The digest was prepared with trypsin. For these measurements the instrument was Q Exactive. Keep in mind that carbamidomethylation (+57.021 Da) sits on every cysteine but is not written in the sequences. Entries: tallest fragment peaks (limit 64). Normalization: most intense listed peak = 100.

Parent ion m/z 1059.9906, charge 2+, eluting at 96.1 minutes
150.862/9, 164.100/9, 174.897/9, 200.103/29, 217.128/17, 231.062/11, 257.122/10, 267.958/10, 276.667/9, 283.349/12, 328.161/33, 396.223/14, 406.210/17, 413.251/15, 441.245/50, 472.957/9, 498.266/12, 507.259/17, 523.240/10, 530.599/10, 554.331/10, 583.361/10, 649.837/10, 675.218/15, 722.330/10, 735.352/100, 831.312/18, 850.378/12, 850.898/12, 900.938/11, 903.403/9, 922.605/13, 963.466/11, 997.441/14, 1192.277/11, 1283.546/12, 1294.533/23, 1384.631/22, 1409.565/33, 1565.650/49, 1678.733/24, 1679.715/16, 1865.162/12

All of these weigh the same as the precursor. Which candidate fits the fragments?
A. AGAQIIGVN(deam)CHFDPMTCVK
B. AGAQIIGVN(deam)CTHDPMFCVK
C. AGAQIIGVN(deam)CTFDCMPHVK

A
Tally of matched b and y ions: 14 for A, 9 for B and 8 for C.

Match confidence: 99%
Annotated peaks:
- b3, 200.103
- internal GAQ, 257.122
- b4, 328.161
- y3, 406.210
- a5, 413.251
- b5, 441.245
- y4, 507.259
- b6, 554.331
- y6, 735.352
- y7, 850.378
- y8, 997.441
- y10, 1294.533
- b13, 1384.631
- y11, 1409.565
- y13, 1565.650
- y14, 1678.733